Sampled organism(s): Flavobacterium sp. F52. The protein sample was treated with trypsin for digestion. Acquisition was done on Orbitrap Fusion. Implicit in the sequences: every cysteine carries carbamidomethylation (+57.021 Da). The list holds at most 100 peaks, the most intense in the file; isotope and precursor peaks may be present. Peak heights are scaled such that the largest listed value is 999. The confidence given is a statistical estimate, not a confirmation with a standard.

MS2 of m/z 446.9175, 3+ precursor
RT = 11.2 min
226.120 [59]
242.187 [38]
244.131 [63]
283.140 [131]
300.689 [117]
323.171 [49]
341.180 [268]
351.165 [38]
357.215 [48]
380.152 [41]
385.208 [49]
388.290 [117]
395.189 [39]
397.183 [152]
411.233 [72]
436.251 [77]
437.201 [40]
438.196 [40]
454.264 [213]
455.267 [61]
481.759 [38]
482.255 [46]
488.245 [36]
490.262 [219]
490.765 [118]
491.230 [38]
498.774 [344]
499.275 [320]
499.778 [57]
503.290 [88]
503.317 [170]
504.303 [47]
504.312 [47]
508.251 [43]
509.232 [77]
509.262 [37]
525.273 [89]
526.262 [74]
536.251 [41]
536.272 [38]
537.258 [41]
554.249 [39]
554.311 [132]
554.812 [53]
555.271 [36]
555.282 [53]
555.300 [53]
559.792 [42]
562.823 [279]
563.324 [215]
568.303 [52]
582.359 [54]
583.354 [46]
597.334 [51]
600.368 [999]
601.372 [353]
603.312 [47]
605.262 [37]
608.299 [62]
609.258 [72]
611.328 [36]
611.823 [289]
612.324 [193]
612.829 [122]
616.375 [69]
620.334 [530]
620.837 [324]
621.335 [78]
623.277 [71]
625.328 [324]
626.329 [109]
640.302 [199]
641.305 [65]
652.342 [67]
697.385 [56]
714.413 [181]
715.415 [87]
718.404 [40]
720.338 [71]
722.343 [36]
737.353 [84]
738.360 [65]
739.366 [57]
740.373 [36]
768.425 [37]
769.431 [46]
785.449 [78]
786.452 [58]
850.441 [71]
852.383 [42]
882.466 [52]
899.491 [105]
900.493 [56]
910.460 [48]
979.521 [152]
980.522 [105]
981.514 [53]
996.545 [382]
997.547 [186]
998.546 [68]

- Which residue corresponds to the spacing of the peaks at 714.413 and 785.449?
  The residue matching the gap of 71.036 is alanine (A), residue mass 71.037.

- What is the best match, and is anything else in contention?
  VDKPNANPDKIK
ID confidence: confident, 99%

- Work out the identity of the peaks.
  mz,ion
242.187,y2-18
244.131,internal DK
283.140,internal PNA
300.689,y5^2+
341.180,internal DKP
388.290,y3
397.183,internal PNAN
411.233,internal KPNA
454.264,internal PDKI
455.267,internal PDKI isotope
490.262,y9-17^2+
490.765,y9-17^2+ isotope
498.774,y9^2+
499.275,y9^2+ isotope
499.778,y9^2+ 2nd isotope
503.317,y4
554.311,y10-17^2+
554.812,y10-17^2+ isotope
562.823,y10^2+
563.324,y10^2+ isotope
582.359,y5-18
597.334,a6
600.368,y5
601.372,y5 isotope
608.299,b6-17
609.258,internal PNANPD
611.328,y11-18^2+
611.823,y11-17^2+
612.324,y11-17^2+ isotope
612.829,y11-17^2+ 2nd isotope
620.334,y11^2+
620.837,y11^2+ isotope
621.335,y11^2+ 2nd isotope
625.328,b6
626.329,b6 isotope
697.385,y6-17
714.413,y6
715.415,y6 isotope
722.343,b7-17
768.425,y7-17
785.449,y7
786.452,y7 isotope
882.466,y8-17
899.491,y8
900.493,y8 isotope
979.521,y9-17
980.522,y9-17 isotope
996.545,y9
997.547,y9 isotope
998.546,y9 2nd isotope

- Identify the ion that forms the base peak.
  The peak at m/z 600.368 belongs to y5, i.e. the last 5 residues (PDKIK), charge 1+.

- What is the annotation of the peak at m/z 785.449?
  m/z 785.449 corresponds to y7, i.e. the last 7 residues (ANPDKIK), charge 1+.

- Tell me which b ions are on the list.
  b6.

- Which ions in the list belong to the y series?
  y3, y4, y5, y6, y7, y8, y9, y10 and y11.